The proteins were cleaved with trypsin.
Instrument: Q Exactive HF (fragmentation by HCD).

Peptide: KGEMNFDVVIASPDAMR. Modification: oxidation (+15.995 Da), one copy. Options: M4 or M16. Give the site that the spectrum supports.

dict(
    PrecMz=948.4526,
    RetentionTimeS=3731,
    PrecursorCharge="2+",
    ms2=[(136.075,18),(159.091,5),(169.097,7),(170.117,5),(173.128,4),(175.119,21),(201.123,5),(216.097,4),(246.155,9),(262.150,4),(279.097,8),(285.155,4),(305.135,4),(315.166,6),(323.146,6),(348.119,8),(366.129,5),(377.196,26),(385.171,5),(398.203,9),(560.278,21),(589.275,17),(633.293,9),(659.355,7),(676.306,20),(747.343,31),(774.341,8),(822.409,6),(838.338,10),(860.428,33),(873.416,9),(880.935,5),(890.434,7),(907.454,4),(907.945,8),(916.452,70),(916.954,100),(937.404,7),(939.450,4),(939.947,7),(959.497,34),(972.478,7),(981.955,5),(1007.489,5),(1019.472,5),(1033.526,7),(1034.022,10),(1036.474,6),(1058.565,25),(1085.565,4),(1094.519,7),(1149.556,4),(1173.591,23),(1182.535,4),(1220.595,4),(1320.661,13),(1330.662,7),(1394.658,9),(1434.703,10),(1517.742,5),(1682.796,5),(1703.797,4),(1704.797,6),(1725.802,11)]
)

Judged by y7 at 747.343, y8 at 860.428 and y9 at 959.497, the fit is to M4 and not to M16. Answer: M4 (KGEM(+15.99)NFDVVIASPDAMR).

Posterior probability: 99%
Peak assignments: 169.097: b2-17, 175.119: y1, 315.166: b3, 377.196: y3, 398.203: b4-64, 589.275: y5, 676.306: y6, 747.343: y7, 774.341: b7-64, 838.338: b7, 860.428: y8, 916.452: prec-64^2, 916.954: prec-64^2 M+1, 937.404: b8, 939.450: prec-18^2, 939.947: prec-18^2 M+1, 959.497: y9, 972.478: b9-64, 1036.474: b9, 1058.565: y10, 1085.565: b10-64, 1149.556: b10, 1173.591: y11, 1220.595: b11, 1320.661: y12, 1434.703: y13, 1517.742: y14-64, 1703.797: y16-64, 1704.797: y16-64 M+1